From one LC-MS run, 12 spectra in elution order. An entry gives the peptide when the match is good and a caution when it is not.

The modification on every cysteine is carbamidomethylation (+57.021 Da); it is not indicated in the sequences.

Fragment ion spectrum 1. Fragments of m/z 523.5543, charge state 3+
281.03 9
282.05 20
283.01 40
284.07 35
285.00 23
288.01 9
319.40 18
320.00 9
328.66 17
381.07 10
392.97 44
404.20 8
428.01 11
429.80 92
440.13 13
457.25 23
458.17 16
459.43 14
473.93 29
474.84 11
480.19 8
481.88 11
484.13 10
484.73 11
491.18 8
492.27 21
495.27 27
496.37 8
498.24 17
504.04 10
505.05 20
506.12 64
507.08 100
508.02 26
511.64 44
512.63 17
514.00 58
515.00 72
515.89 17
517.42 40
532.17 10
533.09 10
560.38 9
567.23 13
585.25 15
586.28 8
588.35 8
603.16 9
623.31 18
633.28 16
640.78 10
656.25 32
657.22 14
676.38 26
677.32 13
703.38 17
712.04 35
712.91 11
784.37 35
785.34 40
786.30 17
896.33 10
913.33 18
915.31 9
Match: HM[Oxidation]AAASAECQ[Deamidated]NYAK (65%); else HM[Oxidation]AAASAECQN[Deamidated]YAK (35%)
These differ only in where the modification sits.
Ion assignments (best match):
281.03 9 (none)
282.05 20 (none)
283.01 40 (none)
284.07 35 (none)
285.00 23 (none)
288.01 9 (none)
319.40 18 (none)
320.00 9 (none)
328.66 17 (b7^2)
381.07 10 (y3)
392.97 44 (b8^2 or y6^2)
404.20 8 (none)
428.01 11 (none)
429.80 92 (none)
440.13 13 (none)
457.25 23 (y7^2)
458.17 16 (none)
459.43 14 (none)
473.93 29 (none)
474.84 11 (none)
480.19 8 (b5-18)
481.88 11 (none)
484.13 10 (none)
484.73 11 (none)
491.18 8 (none)
492.27 21 (none)
495.27 27 (y4)
496.37 8 (y4 13C)
498.24 17 (b5)
504.04 10 (none)
505.05 20 (none)
506.12 64 (none)
507.08 100 (none)
508.02 26 (none)
511.64 44 (none)
512.63 17 (none)
514.00 58 (none)
515.00 72 (none)
515.89 17 (none)
517.42 40 (none)
532.17 10 (none)
533.09 10 (none)
560.38 9 (none)
567.23 13 (b6-18)
585.25 15 (b6)
586.28 8 (b6 13C)
588.35 8 (none)
603.16 9 (none)
623.31 18 (none)
633.28 16 (none)
640.78 10 (none)
656.25 32 (b7)
657.22 14 (b7 13C)
676.38 26 (b12^2)
677.32 13 (none)
703.38 17 (none)
712.04 35 (b13^2)
712.91 11 (none)
784.37 35 (y6)
785.34 40 (b8)
786.30 17 (b8 13C)
896.33 10 (none)
913.33 18 (y7)
915.31 9 (none)

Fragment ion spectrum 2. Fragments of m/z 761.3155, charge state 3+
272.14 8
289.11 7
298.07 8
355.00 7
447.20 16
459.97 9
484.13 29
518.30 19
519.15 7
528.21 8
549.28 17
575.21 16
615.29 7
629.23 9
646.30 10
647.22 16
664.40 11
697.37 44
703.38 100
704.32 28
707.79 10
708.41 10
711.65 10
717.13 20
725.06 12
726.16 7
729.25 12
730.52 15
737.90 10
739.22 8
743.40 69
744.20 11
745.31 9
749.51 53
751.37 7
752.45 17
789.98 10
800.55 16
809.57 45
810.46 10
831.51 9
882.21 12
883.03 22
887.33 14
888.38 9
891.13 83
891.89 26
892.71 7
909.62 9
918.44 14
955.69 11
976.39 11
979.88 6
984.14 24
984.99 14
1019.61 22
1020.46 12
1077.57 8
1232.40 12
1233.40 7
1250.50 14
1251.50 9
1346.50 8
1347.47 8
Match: EDAGEYECHASN[Deamidated]SQGQASAAAK (50%)
Ion assignments:
272.14 8 (y3-17)
289.11 7 (y3)
298.07 8 (b3-18)
355.00 7 (b4-18)
447.20 16 (y5)
459.97 9 (y10^2)
484.13 29 (b5-18)
518.30 19 (y6)
519.15 7 (y6 13C)
528.21 8 (none)
549.28 17 (none)
575.21 16 (none)
615.29 7 (none)
629.23 9 (y7-17)
646.30 10 (y7)
647.22 16 (b6-18)
664.40 11 (none)
697.37 44 (none)
703.38 100 (y8)
704.32 28 (y8 13C)
707.79 10 (none)
708.41 10 (none)
711.65 10 (none)
717.13 20 (none)
725.06 12 (none)
726.16 7 (none)
729.25 12 (none)
730.52 15 (none)
737.90 10 (none)
739.22 8 (none)
743.40 69 (none)
744.20 11 (none)
745.31 9 (none)
749.51 53 (none)
751.37 7 (none)
752.45 17 (none)
789.98 10 (none)
800.55 16 (y16-18^2)
809.57 45 (y16^2)
810.46 10 (none)
831.51 9 (y9)
882.21 12 (none)
883.03 22 (b16^2)
887.33 14 (none)
888.38 9 (none)
891.13 83 (y17^2)
891.89 26 (none)
892.71 7 (none)
909.62 9 (none)
918.44 14 (y10 or b17^2)
955.69 11 (y18^2)
976.39 11 (none)
979.88 6 (none)
984.14 24 (y19^2)
984.99 14 (none)
1019.61 22 (y20^2)
1020.46 12 (none)
1077.57 8 (none)
1232.40 12 (none)
1233.40 7 (none)
1250.50 14 (none)
1251.50 9 (none)
1346.50 8 (b12-18)
1347.47 8 (none)

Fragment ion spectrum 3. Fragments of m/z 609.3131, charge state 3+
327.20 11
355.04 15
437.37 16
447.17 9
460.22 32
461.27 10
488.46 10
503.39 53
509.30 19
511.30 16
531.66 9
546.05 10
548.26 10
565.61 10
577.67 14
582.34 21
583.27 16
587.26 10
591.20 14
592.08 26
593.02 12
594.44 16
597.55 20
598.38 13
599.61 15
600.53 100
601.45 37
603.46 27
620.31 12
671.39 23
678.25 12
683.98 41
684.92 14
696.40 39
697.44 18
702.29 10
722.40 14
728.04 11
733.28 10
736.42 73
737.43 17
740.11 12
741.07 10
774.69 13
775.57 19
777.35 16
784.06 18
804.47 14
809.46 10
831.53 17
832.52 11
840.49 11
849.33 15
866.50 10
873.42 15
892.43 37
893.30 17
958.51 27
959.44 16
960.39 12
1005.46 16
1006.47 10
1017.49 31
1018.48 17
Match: unknown

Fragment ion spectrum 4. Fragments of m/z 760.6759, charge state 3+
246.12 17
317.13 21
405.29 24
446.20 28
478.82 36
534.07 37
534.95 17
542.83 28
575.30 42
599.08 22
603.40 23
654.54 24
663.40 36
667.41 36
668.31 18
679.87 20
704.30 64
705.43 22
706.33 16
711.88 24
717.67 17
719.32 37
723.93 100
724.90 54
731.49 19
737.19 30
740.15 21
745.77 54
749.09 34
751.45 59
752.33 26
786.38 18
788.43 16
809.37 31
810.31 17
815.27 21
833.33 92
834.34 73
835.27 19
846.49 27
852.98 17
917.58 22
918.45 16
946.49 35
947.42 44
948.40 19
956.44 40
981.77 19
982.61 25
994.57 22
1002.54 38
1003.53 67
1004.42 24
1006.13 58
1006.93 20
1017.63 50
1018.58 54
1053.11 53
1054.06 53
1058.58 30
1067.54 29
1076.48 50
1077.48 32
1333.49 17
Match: MAQQM[Oxidation]LDLEEQLEEEEAAR selected as M+1 (90%)
Ion assignments:
246.12 17 (y2)
317.13 21 (y3)
405.29 24 (none)
446.20 28 (y4)
478.82 36 (none)
534.07 37 (none)
534.95 17 (none)
542.83 28 (none)
575.30 42 (y5)
599.08 22 (none)
603.40 23 (b10^2)
654.54 24 (none)
663.40 36 (none)
667.41 36 (b11^2)
668.31 18 (none)
679.87 20 (none)
704.30 64 (y6)
705.43 22 (y6 13C)
706.33 16 (none)
711.88 24 (none)
717.67 17 (none)
719.32 37 (b6)
723.93 100 (none)
724.90 54 (none)
731.49 19 (none)
737.19 30 (none)
740.15 21 (none)
745.77 54 (none)
749.09 34 (none)
751.45 59 (none)
752.33 26 (none)
786.38 18 (none)
788.43 16 (b13^2)
809.37 31 (none)
810.31 17 (none)
815.27 21 (y7-18)
833.33 92 (y7)
834.34 73 (none)
835.27 19 (none)
846.49 27 (none)
852.98 17 (b14^2)
917.58 22 (b15^2)
918.45 16 (none)
946.49 35 (y8)
947.42 44 (b8)
948.40 19 (b8 13C)
956.44 40 (none)
981.77 19 (b16^2)
982.61 25 (none)
994.57 22 (none)
1002.54 38 (none)
1003.53 67 (none)
1004.42 24 (none)
1006.13 58 (none)
1006.93 20 (none)
1017.63 50 (b17^2)
1018.58 54 (none)
1053.11 53 (b18^2)
1054.06 53 (none)
1058.58 30 (none)
1067.54 29 (none)
1076.48 50 (b9)
1077.48 32 (b9 13C)
1333.49 17 (b11)

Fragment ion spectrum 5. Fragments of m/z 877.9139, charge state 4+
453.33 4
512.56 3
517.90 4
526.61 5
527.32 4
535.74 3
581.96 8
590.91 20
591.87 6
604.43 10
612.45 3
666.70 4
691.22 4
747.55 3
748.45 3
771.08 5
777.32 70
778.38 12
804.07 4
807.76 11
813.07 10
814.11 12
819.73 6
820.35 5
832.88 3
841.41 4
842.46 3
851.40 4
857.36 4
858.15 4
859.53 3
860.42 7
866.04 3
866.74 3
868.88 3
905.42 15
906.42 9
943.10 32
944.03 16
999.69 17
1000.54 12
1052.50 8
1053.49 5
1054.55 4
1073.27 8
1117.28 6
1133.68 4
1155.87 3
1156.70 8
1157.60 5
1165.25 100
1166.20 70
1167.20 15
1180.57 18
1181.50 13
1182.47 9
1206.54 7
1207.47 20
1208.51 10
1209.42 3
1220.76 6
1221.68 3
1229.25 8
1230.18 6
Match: FR[Deamidated]CPETLFQPSFIGM[Oxidation]ESAGIHETTYNSIMK (20%); else FR[Deamidated]CPETLFQPSFIGMESAGIHETTYNSIM[Oxidation]K (15%)
These differ only in where the modification sits.
Ion assignments (best match):
453.33 4 (none)
512.56 3 (none)
517.90 4 (none)
526.61 5 (none)
527.32 4 (none)
535.74 3 (none)
581.96 8 (none)
590.91 20 (b9^2)
591.87 6 (none)
604.43 10 (none)
612.45 3 (none)
666.70 4 (none)
691.22 4 (b5)
747.55 3 (none)
748.45 3 (none)
771.08 5 (none)
777.32 70 (y21^3)
778.38 12 (none)
804.07 4 (none)
807.76 11 (none)
813.07 10 (b13^2)
814.11 12 (none)
819.73 6 (none)
820.35 5 (none)
832.88 3 (none)
841.41 4 (none)
842.46 3 (none)
851.40 4 (none)
857.36 4 (none)
858.15 4 (none)
859.53 3 (none)
860.42 7 (none)
866.04 3 (none)
866.74 3 (none)
868.88 3 (none)
905.42 15 (b7)
906.42 9 (b7 13C)
943.10 32 (y17^2)
944.03 16 (none)
999.69 17 (y18^2)
1000.54 12 (none)
1052.50 8 (b8)
1053.49 5 (b8 13C)
1054.55 4 (none)
1073.27 8 (y19^2)
1117.28 6 (none)
1133.68 4 (none)
1155.87 3 (none)
1156.70 8 (none)
1157.60 5 (none)
1165.25 100 (y21^2)
1166.20 70 (none)
1167.20 15 (none)
1180.57 18 (b9)
1181.50 13 (b9 13C)
1182.47 9 (none)
1206.54 7 (y10-17)
1207.47 20 (none)
1208.51 10 (none)
1209.42 3 (none)
1220.76 6 (none)
1221.68 3 (none)
1229.25 8 (y22^2)
1230.18 6 (none)

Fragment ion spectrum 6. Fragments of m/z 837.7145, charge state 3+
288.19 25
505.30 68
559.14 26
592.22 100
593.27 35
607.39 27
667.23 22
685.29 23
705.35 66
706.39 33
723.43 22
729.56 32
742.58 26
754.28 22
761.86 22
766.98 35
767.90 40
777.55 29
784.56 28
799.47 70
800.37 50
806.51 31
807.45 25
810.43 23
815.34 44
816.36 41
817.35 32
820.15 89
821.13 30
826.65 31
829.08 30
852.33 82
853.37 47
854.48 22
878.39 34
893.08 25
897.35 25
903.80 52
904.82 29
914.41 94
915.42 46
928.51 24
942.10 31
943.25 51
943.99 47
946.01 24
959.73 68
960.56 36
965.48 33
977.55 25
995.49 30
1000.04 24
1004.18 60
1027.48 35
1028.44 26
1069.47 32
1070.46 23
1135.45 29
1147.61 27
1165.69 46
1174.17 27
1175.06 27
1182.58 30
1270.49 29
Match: AEGSDVAN[Deamidated]AVLDGADCIM[Oxidation]LSGETAK (30%)
Ion assignments:
288.19 25 (none)
505.30 68 (y5)
559.14 26 (b6)
592.22 100 (y6)
593.27 35 (y6 13C)
607.39 27 (none)
667.23 22 (none)
685.29 23 (none)
705.35 66 (y7)
706.39 33 (y7 13C)
723.43 22 (none)
729.56 32 (none)
742.58 26 (y14^2)
754.28 22 (none)
761.86 22 (none)
766.98 35 (none)
767.90 40 (none)
777.55 29 (none)
784.56 28 (none)
799.47 70 (none)
800.37 50 (none)
806.51 31 (none)
807.45 25 (none)
810.43 23 (none)
815.34 44 (none)
816.36 41 (none)
817.35 32 (none)
820.15 89 (none)
821.13 30 (none)
826.65 31 (none)
829.08 30 (none)
852.33 82 (y8)
853.37 47 (y8 13C)
854.48 22 (none)
878.39 34 (none)
893.08 25 (none)
897.35 25 (b10-18)
903.80 52 (b18^2)
904.82 29 (none)
914.41 94 (none)
915.42 46 (none)
928.51 24 (none)
942.10 31 (none)
943.25 51 (none)
943.99 47 (none)
946.01 24 (none)
959.73 68 (none)
960.56 36 (none)
965.48 33 (y9)
977.55 25 (none)
995.49 30 (none)
1000.04 24 (none)
1004.18 60 (b20^2)
1027.48 35 (none)
1028.44 26 (none)
1069.47 32 (none)
1070.46 23 (none)
1135.45 29 (none)
1147.61 27 (none)
1165.69 46 (none)
1174.17 27 (b24-18^2)
1175.06 27 (none)
1182.58 30 (none)
1270.49 29 (none)

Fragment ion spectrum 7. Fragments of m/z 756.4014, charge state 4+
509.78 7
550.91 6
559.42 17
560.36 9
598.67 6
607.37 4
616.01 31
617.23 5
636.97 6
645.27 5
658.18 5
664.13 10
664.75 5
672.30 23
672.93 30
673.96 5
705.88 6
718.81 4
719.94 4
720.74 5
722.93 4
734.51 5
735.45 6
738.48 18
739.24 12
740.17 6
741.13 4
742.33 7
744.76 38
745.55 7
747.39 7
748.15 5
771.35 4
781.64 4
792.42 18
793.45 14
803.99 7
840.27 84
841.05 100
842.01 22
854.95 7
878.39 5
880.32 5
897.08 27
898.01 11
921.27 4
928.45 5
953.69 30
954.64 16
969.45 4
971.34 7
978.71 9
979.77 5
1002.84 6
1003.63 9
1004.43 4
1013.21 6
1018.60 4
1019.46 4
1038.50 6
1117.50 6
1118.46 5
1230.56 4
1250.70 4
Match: HIADLAGNPEVILPVPAFNVIN[Deamidated]GGSHAGNK (50%); else HIADLAGNPEVILPVPAFN[Deamidated]VINGGSHAGNK (20%); else HIADLAGNPEVILPVPAFNVINGGSHAGN[Deamidated]K (10%)
These differ only in where the modification sits.
Ion assignments (best match):
509.78 7 (none)
550.91 6 (none)
559.42 17 (b11^2)
560.36 9 (none)
598.67 6 (none)
607.37 4 (none)
616.01 31 (b12^2)
617.23 5 (none)
636.97 6 (none)
645.27 5 (none)
658.18 5 (none)
664.13 10 (none)
664.75 5 (none)
672.30 23 (b13^2)
672.93 30 (none)
673.96 5 (none)
705.88 6 (none)
718.81 4 (none)
719.94 4 (none)
720.74 5 (none)
722.93 4 (none)
734.51 5 (none)
735.45 6 (none)
738.48 18 (none)
739.24 12 (none)
740.17 6 (none)
741.13 4 (none)
742.33 7 (y15^2)
744.76 38 (y22^3)
745.55 7 (none)
747.39 7 (none)
748.15 5 (none)
771.35 4 (none)
781.64 4 (none)
792.42 18 (b8)
793.45 14 (none)
803.99 7 (none)
840.27 84 (y17^2)
841.05 100 (none)
842.01 22 (none)
854.95 7 (none)
878.39 5 (none)
880.32 5 (none)
897.08 27 (y18^2)
898.01 11 (none)
921.27 4 (none)
928.45 5 (none)
953.69 30 (y19^2)
954.64 16 (none)
969.45 4 (none)
971.34 7 (none)
978.71 9 (none)
979.77 5 (none)
1002.84 6 (none)
1003.63 9 (none)
1004.43 4 (none)
1013.21 6 (none)
1018.60 4 (b10)
1019.46 4 (none)
1038.50 6 (none)
1117.50 6 (b11)
1118.46 5 (b11 13C)
1230.56 4 (b12)
1250.70 4 (none)

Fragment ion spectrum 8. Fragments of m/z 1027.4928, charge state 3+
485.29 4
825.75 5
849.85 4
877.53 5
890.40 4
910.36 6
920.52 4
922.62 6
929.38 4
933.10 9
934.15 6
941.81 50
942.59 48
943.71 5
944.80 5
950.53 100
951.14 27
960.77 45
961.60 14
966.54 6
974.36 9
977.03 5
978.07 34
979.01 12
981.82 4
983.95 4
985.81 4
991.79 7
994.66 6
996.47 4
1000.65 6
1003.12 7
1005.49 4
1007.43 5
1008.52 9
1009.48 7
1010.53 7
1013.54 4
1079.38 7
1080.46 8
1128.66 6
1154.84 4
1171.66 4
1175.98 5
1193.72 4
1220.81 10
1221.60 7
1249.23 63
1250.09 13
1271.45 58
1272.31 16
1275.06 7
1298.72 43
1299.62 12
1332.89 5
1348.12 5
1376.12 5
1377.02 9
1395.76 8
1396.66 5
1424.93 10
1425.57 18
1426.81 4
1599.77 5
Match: CAPGVVGPTEADIDFDIIRNDN[Deamidated]DTFTVK (65%); else CAPGVVGPTEADIDFDIIRN[Deamidated]DNDTFTVK (15%)
These differ only in where the modification sits.
Ion assignments (best match):
485.29 4 (b5)
825.75 5 (none)
849.85 4 (y14^2)
877.53 5 (none)
890.40 4 (none)
910.36 6 (none)
920.52 4 (none)
922.62 6 (none)
929.38 4 (none)
933.10 9 (none)
934.15 6 (none)
941.81 50 (none)
942.59 48 (none)
943.71 5 (none)
944.80 5 (none)
950.53 100 (y26^3 or b10-18)
951.14 27 (none)
960.77 45 (none)
961.60 14 (none)
966.54 6 (none)
974.36 9 (y27^3)
977.03 5 (none)
978.07 34 (none)
979.01 12 (none)
981.82 4 (none)
983.95 4 (none)
985.81 4 (none)
991.79 7 (none)
994.66 6 (none)
996.47 4 (none)
1000.65 6 (none)
1003.12 7 (none)
1005.49 4 (none)
1007.43 5 (none)
1008.52 9 (none)
1009.48 7 (none)
1010.53 7 (none)
1013.54 4 (none)
1079.38 7 (none)
1080.46 8 (none)
1128.66 6 (b21^2)
1154.84 4 (none)
1171.66 4 (none)
1175.98 5 (none)
1193.72 4 (none)
1220.81 10 (y21^2)
1221.60 7 (none)
1249.23 63 (y22^2)
1250.09 13 (none)
1271.45 58 (none)
1272.31 16 (none)
1275.06 7 (none)
1298.72 43 (y23^2)
1299.62 12 (none)
1332.89 5 (none)
1348.12 5 (y24^2)
1376.12 5 (none)
1377.02 9 (y25^2)
1395.76 8 (none)
1396.66 5 (none)
1424.93 10 (none)
1425.57 18 (y26^2)
1426.81 4 (none)
1599.77 5 (none)

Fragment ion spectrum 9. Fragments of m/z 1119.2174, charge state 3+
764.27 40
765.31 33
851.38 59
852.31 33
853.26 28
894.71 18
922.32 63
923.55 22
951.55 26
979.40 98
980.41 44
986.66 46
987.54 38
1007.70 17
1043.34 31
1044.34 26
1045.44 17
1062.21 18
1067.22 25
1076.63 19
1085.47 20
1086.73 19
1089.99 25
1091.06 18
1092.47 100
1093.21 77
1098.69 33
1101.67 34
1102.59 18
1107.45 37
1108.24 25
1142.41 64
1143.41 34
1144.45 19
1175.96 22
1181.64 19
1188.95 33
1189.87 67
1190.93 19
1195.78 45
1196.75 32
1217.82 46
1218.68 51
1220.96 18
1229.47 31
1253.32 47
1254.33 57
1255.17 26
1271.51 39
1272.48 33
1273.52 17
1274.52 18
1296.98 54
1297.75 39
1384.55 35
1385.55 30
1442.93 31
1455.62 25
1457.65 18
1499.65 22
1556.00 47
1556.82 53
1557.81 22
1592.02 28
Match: no peptide assigned

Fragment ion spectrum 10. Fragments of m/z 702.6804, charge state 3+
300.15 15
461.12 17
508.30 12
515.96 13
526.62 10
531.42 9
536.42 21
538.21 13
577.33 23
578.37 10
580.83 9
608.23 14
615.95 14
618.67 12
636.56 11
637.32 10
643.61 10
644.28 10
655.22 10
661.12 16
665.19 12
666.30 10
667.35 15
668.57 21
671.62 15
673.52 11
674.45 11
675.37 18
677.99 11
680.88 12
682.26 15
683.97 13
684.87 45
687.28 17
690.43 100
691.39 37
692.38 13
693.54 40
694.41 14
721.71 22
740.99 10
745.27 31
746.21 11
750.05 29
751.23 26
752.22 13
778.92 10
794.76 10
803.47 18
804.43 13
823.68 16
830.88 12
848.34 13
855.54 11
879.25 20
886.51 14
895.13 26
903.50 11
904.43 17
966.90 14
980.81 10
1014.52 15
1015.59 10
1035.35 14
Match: IWCFGPDGTGPN[Deamidated]ILTDITK (65%)
Ion assignments:
300.15 15 (b2)
461.12 17 (none)
508.30 12 (y9^2)
515.96 13 (none)
526.62 10 (none)
531.42 9 (none)
536.42 21 (none)
538.21 13 (none)
577.33 23 (y5)
578.37 10 (y5 13C)
580.83 9 (none)
608.23 14 (none)
615.95 14 (y12^2)
618.67 12 (none)
636.56 11 (none)
637.32 10 (none)
643.61 10 (none)
644.28 10 (none)
655.22 10 (none)
661.12 16 (none)
665.19 12 (none)
666.30 10 (none)
667.35 15 (none)
668.57 21 (none)
671.62 15 (none)
673.52 11 (y13^2)
674.45 11 (none)
675.37 18 (none)
677.99 11 (none)
680.88 12 (none)
682.26 15 (none)
683.97 13 (none)
684.87 45 (none)
687.28 17 (none)
690.43 100 (y6)
691.39 37 (y6 13C)
692.38 13 (none)
693.54 40 (none)
694.41 14 (none)
721.71 22 (none)
740.99 10 (none)
745.27 31 (none)
746.21 11 (none)
750.05 29 (none)
751.23 26 (none)
752.22 13 (none)
778.92 10 (none)
794.76 10 (none)
803.47 18 (y7)
804.43 13 (none)
823.68 16 (none)
830.88 12 (none)
848.34 13 (none)
855.54 11 (none)
879.25 20 (none)
886.51 14 (none)
895.13 26 (none)
903.50 11 (none)
904.43 17 (none)
966.90 14 (none)
980.81 10 (none)
1014.52 15 (none)
1015.59 10 (none)
1035.35 14 (none)

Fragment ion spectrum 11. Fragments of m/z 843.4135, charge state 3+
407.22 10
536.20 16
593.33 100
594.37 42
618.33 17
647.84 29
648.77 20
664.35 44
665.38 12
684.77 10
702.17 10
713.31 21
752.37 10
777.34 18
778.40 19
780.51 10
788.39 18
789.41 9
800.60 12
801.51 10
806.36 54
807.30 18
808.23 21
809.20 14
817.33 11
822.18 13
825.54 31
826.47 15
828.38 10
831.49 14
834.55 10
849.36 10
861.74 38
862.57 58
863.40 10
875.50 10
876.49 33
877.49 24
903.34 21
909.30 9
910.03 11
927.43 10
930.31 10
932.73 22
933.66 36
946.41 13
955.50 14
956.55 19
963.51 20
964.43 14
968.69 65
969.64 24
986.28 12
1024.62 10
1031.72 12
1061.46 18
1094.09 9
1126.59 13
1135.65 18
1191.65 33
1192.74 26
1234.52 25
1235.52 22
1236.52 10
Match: no confident match

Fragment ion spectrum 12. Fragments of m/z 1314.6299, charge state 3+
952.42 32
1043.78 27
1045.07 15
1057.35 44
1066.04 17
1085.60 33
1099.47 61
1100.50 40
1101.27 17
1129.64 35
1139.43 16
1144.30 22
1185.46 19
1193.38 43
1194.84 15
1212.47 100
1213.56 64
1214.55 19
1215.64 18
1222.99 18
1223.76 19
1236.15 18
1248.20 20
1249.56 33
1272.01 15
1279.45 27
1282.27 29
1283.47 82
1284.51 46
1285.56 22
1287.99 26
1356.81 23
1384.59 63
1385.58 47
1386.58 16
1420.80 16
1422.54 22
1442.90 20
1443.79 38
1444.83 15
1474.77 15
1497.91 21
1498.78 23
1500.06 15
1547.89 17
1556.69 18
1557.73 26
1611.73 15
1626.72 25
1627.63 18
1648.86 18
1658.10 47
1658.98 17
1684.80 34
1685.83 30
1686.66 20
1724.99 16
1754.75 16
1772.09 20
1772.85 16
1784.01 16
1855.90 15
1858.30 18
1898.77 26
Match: WVQTLSDQVQEELQSSQVTQELTALM[Oxidation]EDTMTEVK selected as M+1 (85%)
Ion assignments:
952.42 32 (y8)
1043.78 27 (b18^2)
1045.07 15 (none)
1057.35 44 (b9)
1066.04 17 (none)
1085.60 33 (y19^2)
1099.47 61 (y9)
1100.50 40 (y9 13C)
1101.27 17 (none)
1129.64 35 (none)
1139.43 16 (none)
1144.30 22 (none)
1185.46 19 (b10)
1193.38 43 (y21^2)
1194.84 15 (none)
1212.47 100 (y10)
1213.56 64 (y10 13C)
1214.55 19 (none)
1215.64 18 (none)
1222.99 18 (none)
1223.76 19 (none)
1236.15 18 (none)
1248.20 20 (none)
1249.56 33 (y22^2)
1272.01 15 (none)
1279.45 27 (none)
1282.27 29 (none)
1283.47 82 (y11)
1284.51 46 (y11 13C)
1285.56 22 (none)
1287.99 26 (none)
1356.81 23 (none)
1384.59 63 (y12)
1385.58 47 (y12 13C)
1386.58 16 (none)
1420.80 16 (none)
1422.54 22 (none)
1442.90 20 (y25^2)
1443.79 38 (none)
1444.83 15 (none)
1474.77 15 (none)
1497.91 21 (none)
1498.78 23 (none)
1500.06 15 (none)
1547.89 17 (none)
1556.69 18 (b13)
1557.73 26 (none)
1611.73 15 (none)
1626.72 25 (y14)
1627.63 18 (y14 13C)
1648.86 18 (none)
1658.10 47 (none)
1658.98 17 (none)
1684.80 34 (b14)
1685.83 30 (b14 13C)
1686.66 20 (none)
1724.99 16 (none)
1754.75 16 (y15)
1772.09 20 (none)
1772.85 16 (none)
1784.01 16 (b31^2)
1855.90 15 (y16)
1858.30 18 (none)
1898.77 26 (none)

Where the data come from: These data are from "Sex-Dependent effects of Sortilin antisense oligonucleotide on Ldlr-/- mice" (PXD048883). Sample: Mus musculus. Sample conditions: material: aortic arch; genotype: Ldlr knockout; medium: high-fat diet; time: 15 weeks of treatment; treatment: control antisense oligonucleotide (ASO-CT). enzyme=trypsin. The spectra come from Orbitrap Fusion Lumos, and fragmentation was by CID. Low-resolution MS/MS; allow 0.5 m/z on fragment masses.